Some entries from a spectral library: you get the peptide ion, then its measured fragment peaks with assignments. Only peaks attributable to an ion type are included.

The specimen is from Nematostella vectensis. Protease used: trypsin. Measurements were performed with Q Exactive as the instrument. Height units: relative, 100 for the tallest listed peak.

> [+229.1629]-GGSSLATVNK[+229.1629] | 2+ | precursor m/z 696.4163
"230.169","100" (whole tag);
"259.196","4" (a1+);
"287.191","9" (b1+);
"344.212","7" (b2+);
"376.275","25" (y1+);
"403.250","4" (a3+);
"431.244","9" (b3+);
"490.281","5" (a4+);
"490.316","26" (y2+);
"518.276","11" (b4+);
"589.385","12" (y3+);
"603.365","10" (a5+);
"631.358","18" (b5+);
"690.432","17" (y4+);
"702.396","20" (b6+);
"761.469","15" (y5+);
"775.451","4" (a7+);
"785.434","7" (b7-H2O+);
"803.443","26" (b7+);
"884.499","9" (b8-H2O+);
"902.507","11" (b8+);
"961.586","4" (y7+);
"1016.555","9" (b9+);
"1105.633","6" (y9+)
Chance of being right: 99%

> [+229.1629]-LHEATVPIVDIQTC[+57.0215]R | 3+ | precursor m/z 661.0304
"101.071","1" (Q immonium);
"102.055","10" (E immonium);
"110.071","5" (H immonium);
"112.087","1" (R-NH3 immonium);
"133.043","1" (C(cam) immonium);
"155.081","1" (internal-AT-H2O);
"158.092","2" (y1-NH3+);
"173.092","1" (internal-AT);
"173.128","3" (internal-TV-CO);
"175.118","8" (y1+);
"183.149","49" (internal-PI-CO);
"197.128","1" (internal-VP);
"201.123","2" (internal-TV);
"211.143","26" (internal-PI);
"229.117","1" (internal-DI);
"230.169","7" (whole tag);
"262.084","2" (internal-TC[+57.0215]);
"310.211","4" (internal-VPI);
"315.258","3" (a1+);
"318.122","4" (y2-NH3+);
"328.185","2" (internal-IVD);
"335.148","3" (y2+);
"343.253","10" (b1+);
"419.169","4" (y3-NH3+);
"425.238","10" (internal-PIVD);
"436.195","5" (y3+);
"452.317","8" (a2+);
"480.311","32" (b2+);
"538.321","1" (internal-PIVDI);
"564.254","8" (y4+);
"581.359","10" (a3+);
"609.353","50" (b3+);
"652.394","4" (a4+);
"677.337","28" (y5+);
"680.390","48" (b4+);
"753.443","7" (a5+);
"763.427","100" (b5-H2O+);
"775.338","1" (y6-NH3+);
"781.438","34" (b5+);
"792.364","19" (y6+);
"852.510","3" (a6+);
"862.495","12" (b6-H2O+);
"880.506","10" (b6+);
"891.432","28" (y7+);
"1004.516","8" (y8+);
"1101.568","35" (y9+)
Chance of being right: 99%

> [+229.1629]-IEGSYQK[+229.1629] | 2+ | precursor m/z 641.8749
"101.071","2" (Q immonium);
"136.075","6" (Y immonium);
"230.169","100" (whole tag);
"315.258","21" (a1+);
"343.253","23" (b1+);
"376.274","23" (y1+);
"444.300","5" (a2+);
"472.295","18" (b2+);
"487.307","3" (y2-NH3+);
"504.333","12" (y2+);
"529.317","5" (b3+);
"588.356","4" (a4+);
"616.348","10" (b4+);
"667.394","7" (y3+);
"751.414","5" (a5+);
"754.427","6" (y4+);
"779.410","11" (b5+);
"811.448","23" (y5+);
"879.474","3" (a6+);
"907.468","13" (b6+);
"922.480","4" (y6-H2O+);
"923.463","2" (y6-NH3+);
"940.490","30" (y6+)
Chance of being right: 99%

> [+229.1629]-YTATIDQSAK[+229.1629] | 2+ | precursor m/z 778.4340
"136.075","6" (Y immonium);
"230.169","100" (whole tag);
"365.239","6" (a1+);
"376.274","27" (y1+);
"393.232","15" (b1+);
"447.311","7" (y2+);
"494.280","9" (b2+);
"534.342","6" (y3+);
"565.316","9" (b3+);
"645.375","5" (y4-NH3+);
"662.402","20" (y4+);
"666.363","12" (b4+);
"890.510","5" (y6+);
"894.474","17" (b6+);
"991.558","6" (y7+);
"1022.536","5" (b7+);
"1062.593","6" (y8+);
"1109.563","4" (b8+);
"1163.644","9" (y9+)
Chance of being right: 90%

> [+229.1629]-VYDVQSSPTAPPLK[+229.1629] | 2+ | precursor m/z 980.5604
"101.071","1" (Q immonium);
"230.169","36" (whole tag);
"301.243","12" (a1+);
"308.196","2" (internal-PPL);
"329.237","20" (b1+);
"376.274","20" (y1+);
"464.306","2" (a2+);
"489.358","2" (y2+);
"492.300","7" (b2+);
"586.411","14" (y3+);
"607.327","46" (b3+);
"665.452","2" (y4-H2O+);
"678.400","2" (a4+);
"683.463","100" (y4+);
"706.395","15" (b4+);
"754.500","9" (y5+);
"806.458","3" (a5+);
"834.453","19" (b5+);
"855.545","2" (y6+);
"893.490","2" (a6+);
"903.475","3" (b6-H2O+);
"921.485","12" (b6+);
"952.600","17" (y7+);
"990.505","9" (b7-H2O+);
"1008.516","17" (b7+);
"1039.630","5" (y8+);
"1126.665","5" (y9+);
"1188.608","3" (b9-H2O+);
"1206.617","9" (b9+);
"1249.659","5" (a10+);
"1254.721","3" (y10+);
"1259.644","5" (b10-H2O+);
"1277.653","15" (b10+);
"1353.787","4" (y11+);
"1631.883","2" (y13+)
Chance of being right: 99%